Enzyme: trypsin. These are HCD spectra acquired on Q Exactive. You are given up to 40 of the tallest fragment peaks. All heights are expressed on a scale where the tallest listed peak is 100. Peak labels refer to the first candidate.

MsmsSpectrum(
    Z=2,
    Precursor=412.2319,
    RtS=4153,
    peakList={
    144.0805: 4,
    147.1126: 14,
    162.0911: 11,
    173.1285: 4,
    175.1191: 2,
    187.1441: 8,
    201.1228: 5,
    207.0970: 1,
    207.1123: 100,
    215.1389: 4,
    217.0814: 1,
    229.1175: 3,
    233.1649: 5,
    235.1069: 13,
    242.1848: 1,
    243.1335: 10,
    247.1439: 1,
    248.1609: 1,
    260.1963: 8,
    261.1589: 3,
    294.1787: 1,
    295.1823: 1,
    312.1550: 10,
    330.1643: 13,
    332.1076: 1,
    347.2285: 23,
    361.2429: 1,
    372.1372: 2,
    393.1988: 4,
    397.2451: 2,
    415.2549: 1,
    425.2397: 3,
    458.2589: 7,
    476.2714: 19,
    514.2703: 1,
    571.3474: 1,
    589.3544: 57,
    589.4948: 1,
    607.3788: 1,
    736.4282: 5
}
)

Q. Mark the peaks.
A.
147.1126,y_1 +K
260.1963,y_2 +L
347.2285,y_3 +S
476.2714,y_4 +E
589.3544,y_5 +L
295.1823,y_5(2+)
736.4282,y_6 +F
235.1069,b_2 +SF
242.1848,y_2-H2O
458.2589,y_4-H2O
571.3474,y_5-H2O
207.1123,a_2
173.1285,SL-CO internal
201.1228,SL internal
215.1389,LE-CO internal
217.0814,ES internal
233.1649,FL-CO internal
243.1335,LE internal
261.1589,FL internal
312.1550,LES-H2O internal
330.1643,LES internal

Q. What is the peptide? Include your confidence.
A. SFLESLK [99%]

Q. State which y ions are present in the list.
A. y1, y2, y3, y4, y5 and y6.

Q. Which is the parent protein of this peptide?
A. Phenazine biosynthesis-like domain-containing protein (Pbld, Q68G31), residues 172 to 178 (not unique: other genes encoding it, 2).